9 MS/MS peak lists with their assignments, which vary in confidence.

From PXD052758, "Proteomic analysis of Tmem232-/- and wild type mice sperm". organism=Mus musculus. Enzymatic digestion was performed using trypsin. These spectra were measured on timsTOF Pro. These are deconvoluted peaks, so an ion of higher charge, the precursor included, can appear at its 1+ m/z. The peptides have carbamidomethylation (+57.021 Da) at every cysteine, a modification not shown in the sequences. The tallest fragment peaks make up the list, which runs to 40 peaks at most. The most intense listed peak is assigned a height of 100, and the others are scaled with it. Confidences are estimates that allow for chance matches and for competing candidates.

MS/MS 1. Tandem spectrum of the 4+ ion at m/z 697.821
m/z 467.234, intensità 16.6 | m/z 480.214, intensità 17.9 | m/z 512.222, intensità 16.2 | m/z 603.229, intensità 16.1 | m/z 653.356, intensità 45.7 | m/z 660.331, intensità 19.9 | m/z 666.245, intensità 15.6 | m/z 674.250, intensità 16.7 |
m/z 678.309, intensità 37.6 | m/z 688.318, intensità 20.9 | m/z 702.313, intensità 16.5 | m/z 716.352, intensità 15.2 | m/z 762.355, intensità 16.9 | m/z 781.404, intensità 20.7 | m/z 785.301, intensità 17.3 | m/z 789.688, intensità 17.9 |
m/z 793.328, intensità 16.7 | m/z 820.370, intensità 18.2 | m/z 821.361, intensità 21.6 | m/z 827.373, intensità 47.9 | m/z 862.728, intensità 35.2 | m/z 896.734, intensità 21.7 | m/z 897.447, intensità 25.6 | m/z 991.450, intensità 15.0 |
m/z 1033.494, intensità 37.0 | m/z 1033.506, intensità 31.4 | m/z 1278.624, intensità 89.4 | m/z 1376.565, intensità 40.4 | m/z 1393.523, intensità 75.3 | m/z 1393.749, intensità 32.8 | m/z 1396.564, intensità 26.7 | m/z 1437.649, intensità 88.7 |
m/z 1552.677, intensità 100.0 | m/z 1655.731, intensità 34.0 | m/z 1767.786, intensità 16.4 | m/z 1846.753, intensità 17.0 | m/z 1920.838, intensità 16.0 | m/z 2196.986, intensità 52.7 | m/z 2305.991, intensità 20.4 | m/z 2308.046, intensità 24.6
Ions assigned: y5 (653.356) | y6 (781.404) | y8 (1033.494) | y11 (1437.649) | y12 (1552.677) | y13(2+) (827.373) | y16(2+) (991.450) | y18 (2196.986) | y21(3+) (862.728) | y19-NH3 (2308.046)
Matches: {"TTCTKSQTNLTDCPFHDQPHLMR": "high"}

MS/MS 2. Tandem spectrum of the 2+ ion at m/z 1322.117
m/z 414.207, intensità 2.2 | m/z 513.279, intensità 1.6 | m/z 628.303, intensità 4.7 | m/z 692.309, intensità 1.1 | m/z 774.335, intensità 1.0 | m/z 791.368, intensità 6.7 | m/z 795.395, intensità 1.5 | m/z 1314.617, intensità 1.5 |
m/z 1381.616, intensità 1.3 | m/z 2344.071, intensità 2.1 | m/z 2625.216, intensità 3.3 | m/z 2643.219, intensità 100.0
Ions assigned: y6 (795.395) | b3 (414.207) | b4 (513.279) | b5 (628.303) | b6 (791.368) | b6-NH3 (774.335)
Matches: {"WINVDYPSSSINGGDIETYENIR via the M+1 peak": "low"}

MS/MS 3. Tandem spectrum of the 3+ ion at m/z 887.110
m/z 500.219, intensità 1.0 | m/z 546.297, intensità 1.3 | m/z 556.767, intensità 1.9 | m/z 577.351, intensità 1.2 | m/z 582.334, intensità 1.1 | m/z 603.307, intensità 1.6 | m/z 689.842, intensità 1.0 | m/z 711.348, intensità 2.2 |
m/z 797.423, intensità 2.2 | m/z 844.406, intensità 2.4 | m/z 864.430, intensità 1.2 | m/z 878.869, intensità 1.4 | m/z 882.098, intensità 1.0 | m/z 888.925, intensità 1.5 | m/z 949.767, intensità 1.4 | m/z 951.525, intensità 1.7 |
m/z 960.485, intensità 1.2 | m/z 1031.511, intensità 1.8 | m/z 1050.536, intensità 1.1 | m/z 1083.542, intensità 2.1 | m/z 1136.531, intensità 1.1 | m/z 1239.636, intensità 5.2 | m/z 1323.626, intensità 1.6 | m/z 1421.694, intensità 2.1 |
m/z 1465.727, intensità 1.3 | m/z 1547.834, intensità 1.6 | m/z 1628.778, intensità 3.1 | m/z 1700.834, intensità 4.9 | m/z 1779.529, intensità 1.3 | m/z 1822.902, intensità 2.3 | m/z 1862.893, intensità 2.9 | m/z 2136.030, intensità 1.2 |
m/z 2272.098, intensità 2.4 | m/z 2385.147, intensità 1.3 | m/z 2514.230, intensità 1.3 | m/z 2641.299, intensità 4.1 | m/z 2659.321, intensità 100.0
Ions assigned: y5 (582.334) | y8 (797.423) | y9 (960.485) | y10 (1031.511) | y12 (1323.626) | y22(3+) (844.406) | b10 (1239.636) | b12 (1465.727) | b13 (1628.778) | b15 (1862.893) | b20 (2272.098) | b20(2+) (1136.531) | b21 (2385.147) | y22-NH3 (2514.230)
Matches: {"KGEICHLLCKPEYAYGSAGHLQK": "high"}

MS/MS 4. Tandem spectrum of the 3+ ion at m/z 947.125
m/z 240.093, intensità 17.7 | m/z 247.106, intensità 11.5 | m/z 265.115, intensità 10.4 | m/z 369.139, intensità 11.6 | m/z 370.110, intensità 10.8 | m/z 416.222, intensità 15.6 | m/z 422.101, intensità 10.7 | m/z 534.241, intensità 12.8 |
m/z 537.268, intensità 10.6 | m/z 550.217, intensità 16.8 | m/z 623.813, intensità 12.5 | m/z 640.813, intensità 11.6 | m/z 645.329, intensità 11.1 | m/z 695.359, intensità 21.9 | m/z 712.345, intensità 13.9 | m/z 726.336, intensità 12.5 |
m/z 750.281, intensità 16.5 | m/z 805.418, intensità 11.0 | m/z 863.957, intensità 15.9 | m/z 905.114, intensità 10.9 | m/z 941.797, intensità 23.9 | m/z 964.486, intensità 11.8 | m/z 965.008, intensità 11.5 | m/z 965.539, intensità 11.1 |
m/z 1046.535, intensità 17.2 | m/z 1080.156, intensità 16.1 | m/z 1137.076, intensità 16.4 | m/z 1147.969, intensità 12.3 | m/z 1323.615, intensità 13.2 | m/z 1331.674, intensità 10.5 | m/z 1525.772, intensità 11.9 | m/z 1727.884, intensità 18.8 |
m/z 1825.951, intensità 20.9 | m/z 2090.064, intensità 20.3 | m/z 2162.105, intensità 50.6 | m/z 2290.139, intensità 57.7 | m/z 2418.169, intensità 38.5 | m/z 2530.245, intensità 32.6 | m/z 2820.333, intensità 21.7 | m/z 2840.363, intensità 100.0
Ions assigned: y5 (537.268) | y13(2+) (695.359) | y16(2+) (863.957) | y17 (1825.951) | y19 (2090.064) | y21 (2290.139) | b4 (550.217) | b6 (750.281) | y21-NH3(2+) (1137.076) | y23-NH3 (2530.245) | a2 (265.115)
Matches: {"EYQEEAYTVSLHPSGHYIVVGFADK": "high"}

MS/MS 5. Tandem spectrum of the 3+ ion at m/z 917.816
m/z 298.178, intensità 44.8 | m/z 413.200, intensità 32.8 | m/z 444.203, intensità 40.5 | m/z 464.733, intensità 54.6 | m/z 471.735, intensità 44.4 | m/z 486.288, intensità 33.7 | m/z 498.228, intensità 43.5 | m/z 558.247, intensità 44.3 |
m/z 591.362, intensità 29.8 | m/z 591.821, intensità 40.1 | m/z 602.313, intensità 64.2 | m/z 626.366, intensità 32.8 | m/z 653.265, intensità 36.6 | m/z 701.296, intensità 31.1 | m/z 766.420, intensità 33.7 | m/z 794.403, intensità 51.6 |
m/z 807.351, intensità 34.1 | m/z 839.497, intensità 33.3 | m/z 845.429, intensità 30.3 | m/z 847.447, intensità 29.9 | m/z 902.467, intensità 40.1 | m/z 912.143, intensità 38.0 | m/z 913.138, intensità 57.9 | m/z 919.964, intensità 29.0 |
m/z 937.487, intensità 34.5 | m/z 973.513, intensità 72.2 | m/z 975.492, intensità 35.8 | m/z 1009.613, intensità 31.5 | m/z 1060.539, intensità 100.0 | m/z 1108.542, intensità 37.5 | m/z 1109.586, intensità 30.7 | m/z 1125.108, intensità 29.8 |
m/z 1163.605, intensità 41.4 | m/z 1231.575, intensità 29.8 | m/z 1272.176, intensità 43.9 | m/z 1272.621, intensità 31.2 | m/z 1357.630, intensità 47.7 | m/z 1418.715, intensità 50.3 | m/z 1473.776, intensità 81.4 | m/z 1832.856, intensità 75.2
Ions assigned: y9 (973.513) | y10 (1060.539) | y14 (1418.715) | y15(2+) (766.420) | y25(2+) (1272.176) | b12-NH3(2+) (602.313) | b15-H2O (1473.776) | precursor-NH3(3+) (912.143) | internal-SPI (298.178)
Matches: {"AHSPILNTEGTVIGTVTSGCPSPSLKK": "low"}

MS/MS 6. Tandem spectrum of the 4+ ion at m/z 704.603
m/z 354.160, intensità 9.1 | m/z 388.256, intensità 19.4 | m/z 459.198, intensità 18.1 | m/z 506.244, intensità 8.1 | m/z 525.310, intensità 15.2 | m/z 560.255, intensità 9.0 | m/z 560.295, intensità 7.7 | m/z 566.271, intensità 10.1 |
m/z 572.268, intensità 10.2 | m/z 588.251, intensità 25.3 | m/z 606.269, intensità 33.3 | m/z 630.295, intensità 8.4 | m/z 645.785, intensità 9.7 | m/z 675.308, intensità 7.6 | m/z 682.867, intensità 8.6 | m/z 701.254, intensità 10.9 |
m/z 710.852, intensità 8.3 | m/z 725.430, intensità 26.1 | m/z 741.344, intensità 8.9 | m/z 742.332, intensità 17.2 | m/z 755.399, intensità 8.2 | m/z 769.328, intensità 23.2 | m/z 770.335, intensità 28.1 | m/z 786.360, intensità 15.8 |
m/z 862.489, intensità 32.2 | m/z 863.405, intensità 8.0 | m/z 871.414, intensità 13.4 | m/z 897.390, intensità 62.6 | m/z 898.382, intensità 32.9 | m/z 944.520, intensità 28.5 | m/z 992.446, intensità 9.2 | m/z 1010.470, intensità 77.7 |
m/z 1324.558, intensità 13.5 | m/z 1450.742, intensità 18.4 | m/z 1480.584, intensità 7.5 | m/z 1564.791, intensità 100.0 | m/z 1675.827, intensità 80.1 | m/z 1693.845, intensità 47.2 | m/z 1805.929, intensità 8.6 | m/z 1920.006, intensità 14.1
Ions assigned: y3 (388.256) | y4 (525.310) | y6 (725.430) | y7 (862.489) | y12 (1450.742) | y14 (1564.791) | y16 (1805.929) | b4 (459.198) | b5 (606.269) | b6 (769.328) | b7 (897.390) | b8 (1010.470) | y15-NH3 (1675.827) | b3-H2O (354.160) | b5-H2O (588.251)
Matches: {"SFHSFYQLLQGGSEQMLHSLHLQK": "high"}

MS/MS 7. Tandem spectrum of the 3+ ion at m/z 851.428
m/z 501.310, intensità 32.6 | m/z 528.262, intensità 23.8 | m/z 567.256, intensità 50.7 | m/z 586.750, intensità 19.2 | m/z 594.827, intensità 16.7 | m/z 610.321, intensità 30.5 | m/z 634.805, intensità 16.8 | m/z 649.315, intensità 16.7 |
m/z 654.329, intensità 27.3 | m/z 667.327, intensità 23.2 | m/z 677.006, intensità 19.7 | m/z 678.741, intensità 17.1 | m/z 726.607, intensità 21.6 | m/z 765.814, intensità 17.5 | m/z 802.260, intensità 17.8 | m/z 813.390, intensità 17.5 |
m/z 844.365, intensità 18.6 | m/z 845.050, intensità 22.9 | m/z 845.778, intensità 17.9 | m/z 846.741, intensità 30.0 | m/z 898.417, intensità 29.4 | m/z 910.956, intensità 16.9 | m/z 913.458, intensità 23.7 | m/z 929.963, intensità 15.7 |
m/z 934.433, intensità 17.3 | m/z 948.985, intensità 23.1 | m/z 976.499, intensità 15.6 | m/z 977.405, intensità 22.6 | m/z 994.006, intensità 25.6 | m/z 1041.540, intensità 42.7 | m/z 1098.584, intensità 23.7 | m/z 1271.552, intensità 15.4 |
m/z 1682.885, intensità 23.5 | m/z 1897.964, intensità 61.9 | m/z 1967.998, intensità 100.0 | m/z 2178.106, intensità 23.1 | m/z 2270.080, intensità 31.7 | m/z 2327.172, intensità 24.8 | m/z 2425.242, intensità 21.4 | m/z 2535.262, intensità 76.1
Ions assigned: y4 (501.310) | y8 (913.458) | y9 (1041.540) | y17(2+) (948.985) | y18 (1967.998) | y20-NH3 (2178.106) | b5-H2O (567.256) | internal-PADKPT (610.321)
Matches: {"EPMNLASQMNKPGIQEPADKPTR": "low"}

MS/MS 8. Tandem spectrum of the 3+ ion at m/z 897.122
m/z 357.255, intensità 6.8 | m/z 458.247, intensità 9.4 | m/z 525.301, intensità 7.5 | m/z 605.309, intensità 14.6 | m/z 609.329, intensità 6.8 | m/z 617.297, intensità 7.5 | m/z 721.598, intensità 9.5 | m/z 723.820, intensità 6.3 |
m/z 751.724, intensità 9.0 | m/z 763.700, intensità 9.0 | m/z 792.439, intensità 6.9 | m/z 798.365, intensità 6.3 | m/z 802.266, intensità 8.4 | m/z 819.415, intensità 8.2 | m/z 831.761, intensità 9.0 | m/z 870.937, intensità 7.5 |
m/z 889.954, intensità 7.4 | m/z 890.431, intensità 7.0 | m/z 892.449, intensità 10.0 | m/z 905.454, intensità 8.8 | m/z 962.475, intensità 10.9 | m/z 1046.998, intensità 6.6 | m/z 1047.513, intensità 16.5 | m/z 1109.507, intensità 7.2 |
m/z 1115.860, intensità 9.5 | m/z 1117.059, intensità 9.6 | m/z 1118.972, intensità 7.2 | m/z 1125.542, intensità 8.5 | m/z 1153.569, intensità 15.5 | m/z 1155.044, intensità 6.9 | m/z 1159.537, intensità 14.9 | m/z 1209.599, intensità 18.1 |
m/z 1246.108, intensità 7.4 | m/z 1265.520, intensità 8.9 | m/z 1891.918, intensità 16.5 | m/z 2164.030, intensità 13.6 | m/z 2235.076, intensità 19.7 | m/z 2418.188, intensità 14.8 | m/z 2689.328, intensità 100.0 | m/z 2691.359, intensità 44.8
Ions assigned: y5 (605.309) | y8 (905.454) | y9 (962.475) | y10 (1125.542) | y16 (1891.918) | y22 (2418.188) | y22(2+) (1209.599)
Matches: {"SLALAAAAEHKLEQMYGSNVFPEGR": "high"}

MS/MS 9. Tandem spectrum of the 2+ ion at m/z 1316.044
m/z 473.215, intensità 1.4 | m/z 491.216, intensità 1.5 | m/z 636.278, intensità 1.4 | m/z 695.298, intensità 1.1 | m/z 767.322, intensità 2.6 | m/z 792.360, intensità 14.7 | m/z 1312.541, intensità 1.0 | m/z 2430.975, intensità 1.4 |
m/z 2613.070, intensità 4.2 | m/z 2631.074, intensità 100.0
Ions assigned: y5 (491.216) | y7 (695.298) | y8 (792.360) | y12 (1312.541) | b4 (473.215) | b5 (636.278) | b6 (767.322) | precursor (2631.074)
Matches: {"AQCIYMGGSSYTCSCLPGFSGDGR": "high"}